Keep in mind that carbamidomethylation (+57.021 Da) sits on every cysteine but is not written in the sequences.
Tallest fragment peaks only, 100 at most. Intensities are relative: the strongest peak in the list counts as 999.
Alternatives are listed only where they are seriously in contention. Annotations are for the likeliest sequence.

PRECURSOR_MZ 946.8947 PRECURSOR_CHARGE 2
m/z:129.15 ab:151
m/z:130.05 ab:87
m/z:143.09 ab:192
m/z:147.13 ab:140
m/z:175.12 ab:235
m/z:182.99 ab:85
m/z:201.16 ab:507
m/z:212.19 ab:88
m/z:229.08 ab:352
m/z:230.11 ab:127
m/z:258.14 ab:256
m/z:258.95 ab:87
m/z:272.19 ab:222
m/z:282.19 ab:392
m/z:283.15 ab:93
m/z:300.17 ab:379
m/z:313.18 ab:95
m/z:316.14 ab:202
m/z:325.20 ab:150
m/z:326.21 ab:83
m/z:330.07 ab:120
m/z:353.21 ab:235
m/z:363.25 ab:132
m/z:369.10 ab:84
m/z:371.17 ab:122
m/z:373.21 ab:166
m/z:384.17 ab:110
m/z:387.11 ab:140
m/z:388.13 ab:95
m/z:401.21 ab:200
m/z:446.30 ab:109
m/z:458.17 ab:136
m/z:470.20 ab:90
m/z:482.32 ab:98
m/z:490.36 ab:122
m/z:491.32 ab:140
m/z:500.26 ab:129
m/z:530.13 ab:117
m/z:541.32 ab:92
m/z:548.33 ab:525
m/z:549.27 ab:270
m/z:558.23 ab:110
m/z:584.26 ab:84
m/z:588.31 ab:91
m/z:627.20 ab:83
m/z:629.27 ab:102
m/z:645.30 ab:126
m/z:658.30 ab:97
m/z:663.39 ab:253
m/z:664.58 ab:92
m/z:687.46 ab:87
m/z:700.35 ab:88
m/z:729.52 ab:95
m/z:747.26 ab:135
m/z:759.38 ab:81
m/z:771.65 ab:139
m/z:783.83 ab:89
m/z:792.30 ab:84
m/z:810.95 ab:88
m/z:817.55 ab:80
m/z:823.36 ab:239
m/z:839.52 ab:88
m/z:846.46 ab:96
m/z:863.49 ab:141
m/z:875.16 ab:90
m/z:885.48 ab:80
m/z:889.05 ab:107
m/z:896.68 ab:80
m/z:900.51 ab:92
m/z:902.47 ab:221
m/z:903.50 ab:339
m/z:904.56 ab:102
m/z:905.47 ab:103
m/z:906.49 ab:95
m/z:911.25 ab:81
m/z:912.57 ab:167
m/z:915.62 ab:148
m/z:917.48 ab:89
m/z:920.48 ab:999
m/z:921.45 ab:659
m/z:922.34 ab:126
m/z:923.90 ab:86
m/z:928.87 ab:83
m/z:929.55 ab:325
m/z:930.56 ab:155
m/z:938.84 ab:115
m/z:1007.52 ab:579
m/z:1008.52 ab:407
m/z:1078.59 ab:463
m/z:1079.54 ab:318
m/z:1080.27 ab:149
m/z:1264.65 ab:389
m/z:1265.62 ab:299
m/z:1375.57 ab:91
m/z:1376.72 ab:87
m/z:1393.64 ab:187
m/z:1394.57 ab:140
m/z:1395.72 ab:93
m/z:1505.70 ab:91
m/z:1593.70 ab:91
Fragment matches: y1-H2O 129.15; y1 147.13; a2 201.16; b2 229.08; a3 272.19; b3-H2O 282.19; b3 300.17; b4-H2O 353.21; y3 363.25; b4 371.17; b5-H2O 482.32; y5 491.32; b5 500.26; y6 548.33; b6 629.27; a7 658.30; y7 663.39; y7 isotope 664.58; y8 823.36; y9-H2O 902.47; y9 920.48; y9 isotope 921.45; y10 1007.52; y10 isotope 1008.52; y11 1078.59; y11 isotope 1079.54; y13 1264.65; y13 isotope 1265.62; y14 1393.64; y14 isotope 1394.57; y16 1593.70
Best candidate: EVAAEEGEASPCDGGASEK 99%
Mods: only the fixed ones
Calculated monoisotopic mass: 1891.7742 Da
Mass error: +0.4 ppm
Explained intensity: 52%
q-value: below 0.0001
From protein: LETM1 family protein (TGME49_288400, S8EWP8)
Position in protein: 833-851
Order not shown by the fragments: E1-V2, G7-E8, G15-A16, S17-E18

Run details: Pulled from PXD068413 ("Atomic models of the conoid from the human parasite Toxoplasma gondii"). The analysed material came from Toxoplasma gondii. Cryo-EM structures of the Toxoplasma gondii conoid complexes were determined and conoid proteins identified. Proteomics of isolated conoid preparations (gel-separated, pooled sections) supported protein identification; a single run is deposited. The sample was digested using trypsin. Source instrument: Orbitrap Eclipse. The fragment scans are low resolution (about ±0.5 m/z).